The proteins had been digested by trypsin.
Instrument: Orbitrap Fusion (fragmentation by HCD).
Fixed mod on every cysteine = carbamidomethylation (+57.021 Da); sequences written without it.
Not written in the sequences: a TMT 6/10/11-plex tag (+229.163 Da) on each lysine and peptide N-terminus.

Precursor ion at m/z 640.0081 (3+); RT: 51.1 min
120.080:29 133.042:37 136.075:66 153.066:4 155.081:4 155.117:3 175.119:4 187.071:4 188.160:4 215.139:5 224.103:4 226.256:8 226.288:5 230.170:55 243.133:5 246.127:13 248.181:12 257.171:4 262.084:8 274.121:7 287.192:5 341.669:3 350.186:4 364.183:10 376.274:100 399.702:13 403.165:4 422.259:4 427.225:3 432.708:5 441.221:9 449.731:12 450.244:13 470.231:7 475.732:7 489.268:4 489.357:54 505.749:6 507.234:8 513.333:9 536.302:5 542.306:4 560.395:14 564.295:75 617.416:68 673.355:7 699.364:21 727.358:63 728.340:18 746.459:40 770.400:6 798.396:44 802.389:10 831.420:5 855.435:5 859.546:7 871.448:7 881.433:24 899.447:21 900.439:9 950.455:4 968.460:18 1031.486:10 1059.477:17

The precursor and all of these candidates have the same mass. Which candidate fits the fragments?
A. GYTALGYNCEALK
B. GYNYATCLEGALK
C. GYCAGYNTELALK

Answer B: GYNYATCLEGALK.

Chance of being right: 99%
Annotation: 133.042 immonium C(cam); 136.075 immonium Y; 187.071 internal EG; 215.139 internal LE-CO; 230.170 cleaved tag; 243.133 internal LE; 246.127 internal CL-CO; 262.084 internal TC; 274.121 internal CL; 287.192 b1; 376.274 y1; 403.165 internal CLE; 422.259 a2; 489.357 y2; 536.302 a3; 560.395 y3; 564.295 b3; 617.416 y4; 699.364 a4; 727.358 b4; 746.459 y5; 770.400 a5; 798.396 b5; 859.546 y6; 871.448 a6; 881.433 b6-H2O; 899.447 b6; 1059.477 b7